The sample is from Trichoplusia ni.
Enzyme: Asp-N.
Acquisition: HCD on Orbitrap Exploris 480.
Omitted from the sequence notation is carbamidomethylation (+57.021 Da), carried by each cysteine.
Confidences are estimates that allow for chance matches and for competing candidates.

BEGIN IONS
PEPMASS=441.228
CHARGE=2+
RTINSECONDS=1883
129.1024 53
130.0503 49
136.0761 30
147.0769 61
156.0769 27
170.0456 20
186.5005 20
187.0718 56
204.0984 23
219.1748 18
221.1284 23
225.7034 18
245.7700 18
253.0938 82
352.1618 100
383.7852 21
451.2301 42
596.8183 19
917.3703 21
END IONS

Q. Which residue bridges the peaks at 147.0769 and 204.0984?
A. Peak-to-peak difference 57.0215; matches glycine (G), residue mass 57.0215.

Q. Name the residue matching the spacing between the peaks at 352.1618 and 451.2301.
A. Spacing 99.0683 -> valine (V), residue mass 99.0684.

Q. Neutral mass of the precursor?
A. 880.441 Da. Working: subtract the proton mass 1.00728 from the m/z, then multiply by 2.

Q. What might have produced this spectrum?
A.
1. DHVVLGGGQ (0.99)

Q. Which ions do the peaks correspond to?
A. b3 352.1618; b2 253.0938; y1 147.0769; y2-NH3 187.0718; y1-NH3 130.0503; b4 451.2301; y2 204.0984

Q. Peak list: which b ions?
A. b2, b3 and b4.

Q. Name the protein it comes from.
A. Eukaryotic translation initiation factor 3 subunit I (LOC113494477, A0A7E5VK21), residues 243 to 251.

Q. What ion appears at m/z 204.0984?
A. Peak m/z 204.0984 -> y2: the last 2 residues (GQ), charge 1+.